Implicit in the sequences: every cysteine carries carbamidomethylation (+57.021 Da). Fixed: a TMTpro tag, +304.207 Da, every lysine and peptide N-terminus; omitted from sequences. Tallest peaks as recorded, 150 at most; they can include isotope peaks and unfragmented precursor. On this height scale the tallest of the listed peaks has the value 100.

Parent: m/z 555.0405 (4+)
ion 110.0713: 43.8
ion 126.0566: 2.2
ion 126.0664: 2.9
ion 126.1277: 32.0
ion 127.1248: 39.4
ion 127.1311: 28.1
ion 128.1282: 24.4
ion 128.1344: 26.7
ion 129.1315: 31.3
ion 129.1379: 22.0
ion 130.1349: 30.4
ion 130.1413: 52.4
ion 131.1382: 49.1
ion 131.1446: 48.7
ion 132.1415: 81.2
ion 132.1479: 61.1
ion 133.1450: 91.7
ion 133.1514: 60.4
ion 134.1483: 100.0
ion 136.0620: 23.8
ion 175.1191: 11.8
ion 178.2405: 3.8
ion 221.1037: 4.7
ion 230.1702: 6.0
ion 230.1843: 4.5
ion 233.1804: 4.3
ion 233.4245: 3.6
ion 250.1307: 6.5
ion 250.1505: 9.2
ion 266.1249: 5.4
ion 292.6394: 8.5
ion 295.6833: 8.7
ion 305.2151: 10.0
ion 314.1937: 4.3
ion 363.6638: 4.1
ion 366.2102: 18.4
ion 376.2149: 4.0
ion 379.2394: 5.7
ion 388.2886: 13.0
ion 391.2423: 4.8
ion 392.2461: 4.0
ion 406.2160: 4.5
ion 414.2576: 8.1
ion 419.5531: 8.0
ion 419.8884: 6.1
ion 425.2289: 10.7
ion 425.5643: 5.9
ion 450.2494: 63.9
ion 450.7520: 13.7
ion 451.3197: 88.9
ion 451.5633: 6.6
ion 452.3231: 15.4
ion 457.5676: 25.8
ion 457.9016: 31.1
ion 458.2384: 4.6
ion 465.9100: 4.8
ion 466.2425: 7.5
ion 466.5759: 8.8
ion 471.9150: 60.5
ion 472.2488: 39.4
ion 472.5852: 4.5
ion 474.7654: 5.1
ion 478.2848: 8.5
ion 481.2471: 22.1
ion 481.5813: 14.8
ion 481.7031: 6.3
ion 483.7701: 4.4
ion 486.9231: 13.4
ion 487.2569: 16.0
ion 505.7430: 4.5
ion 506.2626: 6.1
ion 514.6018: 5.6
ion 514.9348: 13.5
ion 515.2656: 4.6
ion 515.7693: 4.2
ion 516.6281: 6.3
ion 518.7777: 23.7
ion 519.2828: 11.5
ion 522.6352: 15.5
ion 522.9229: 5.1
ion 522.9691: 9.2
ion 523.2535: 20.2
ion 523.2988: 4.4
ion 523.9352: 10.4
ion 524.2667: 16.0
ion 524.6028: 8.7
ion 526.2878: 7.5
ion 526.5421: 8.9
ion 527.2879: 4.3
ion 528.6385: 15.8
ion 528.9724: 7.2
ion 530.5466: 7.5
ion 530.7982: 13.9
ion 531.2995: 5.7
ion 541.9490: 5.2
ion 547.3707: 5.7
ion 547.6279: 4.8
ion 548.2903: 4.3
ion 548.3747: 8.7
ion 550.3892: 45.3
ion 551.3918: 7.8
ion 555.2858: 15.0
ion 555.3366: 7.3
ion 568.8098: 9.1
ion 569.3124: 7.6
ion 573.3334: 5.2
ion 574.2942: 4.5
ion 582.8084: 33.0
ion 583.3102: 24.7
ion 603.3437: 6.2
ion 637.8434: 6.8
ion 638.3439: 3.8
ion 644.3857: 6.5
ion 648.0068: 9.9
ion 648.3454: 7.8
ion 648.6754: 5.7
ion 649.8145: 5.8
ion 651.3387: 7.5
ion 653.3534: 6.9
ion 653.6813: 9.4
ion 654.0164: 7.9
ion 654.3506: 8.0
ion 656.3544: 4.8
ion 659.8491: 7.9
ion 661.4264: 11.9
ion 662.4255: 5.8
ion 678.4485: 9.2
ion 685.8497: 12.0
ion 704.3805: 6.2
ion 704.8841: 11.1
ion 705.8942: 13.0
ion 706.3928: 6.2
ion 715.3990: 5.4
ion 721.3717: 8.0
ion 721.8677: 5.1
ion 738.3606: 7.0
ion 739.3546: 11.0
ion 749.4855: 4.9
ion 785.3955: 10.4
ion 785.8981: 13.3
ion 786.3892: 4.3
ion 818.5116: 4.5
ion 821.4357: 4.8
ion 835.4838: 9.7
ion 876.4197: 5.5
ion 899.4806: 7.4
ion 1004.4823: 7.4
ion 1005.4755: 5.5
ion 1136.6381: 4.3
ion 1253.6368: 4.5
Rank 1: ERPPDHQHS[+79.9663]AQVK
Probability correct: 99%
Lower-ranked matches: n/a
PTMs: phosphorylation on S9
Calculated mass: 2216.1349 Da
Precursor mass error: -0.9 ppm
Share of listed intensity explained: 58%
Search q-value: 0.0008
Protein: Extended synaptotagmin-2 (ESYT2, A0FGR8)
Organism: Homo sapiens
Observed mass: 2216.133 Da
Stretches of unproven order: E1-R2, P3-D5
Assigned peaks:
- 110.07: imm H
- 126.13: tag reporter
- 127.12: tag reporter
- 127.13: tag reporter
- 128.13: tag reporter
- 128.13: tag reporter
- 129.13: tag reporter
- 129.14: tag reporter
- 130.13: tag reporter
- 130.14: tag reporter
- 131.14: tag reporter
- 131.14: tag reporter
- 132.14: tag reporter
- 132.15: tag reporter
- 133.15: tag reporter
- 133.15: tag reporter
- 134.15: tag reporter
- 295.68: b2++
- 305.22: tag ion
- 450.25: b5++
- 450.75: b5++ 13C
- 451.32: y1+
- 452.32: y1+ 13C
- 466.24: RPPD internal
- 478.28: y6-H3PO4++
- 518.78: b6++
- 519.28: b6++ 13C
- 530.55: precursor-H3PO4++++
- 530.80: precursor-H3PO4++++ 13C
- 550.39: y2+
- 551.39: y2+ 13C
- 573.33: b2-NH3+
- 574.29: b7-NH3++
- 582.81: b7++
- 583.31: b7++ 13C
- 651.34: b8++
- 661.43: y3-NH3+
- 662.43: y3-NH3+ 13C
- 678.45: y3+
- 685.85: b9-H3PO4++
- 721.37: b10-H3PO4++
- 721.87: b10-H3PO4++ 13C
- 749.49: y4+
- 785.40: b11-H3PO4++
- 785.90: b11-H3PO4++ 13C
- 818.51: y5-H3PO4+

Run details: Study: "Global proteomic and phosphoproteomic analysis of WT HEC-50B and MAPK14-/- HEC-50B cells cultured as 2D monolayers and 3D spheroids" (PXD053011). The sample was prepared from Homo sapiens. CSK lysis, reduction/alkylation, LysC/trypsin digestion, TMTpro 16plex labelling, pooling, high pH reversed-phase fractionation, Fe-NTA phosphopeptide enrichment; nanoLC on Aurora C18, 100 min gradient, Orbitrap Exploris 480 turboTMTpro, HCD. Sample details: strain: HEC-50B; material: cells; time: 12 days culture; extract: phosphopeptides (Fe-NTA enrichment); mixed conditions: wild type and MAPK14 knockout, 2D monolayer and 3D spheroid; fraction: 3. The digesting enzyme was trypsin. Spectra were recorded on Orbitrap Exploris 480 using HCD fragmentation.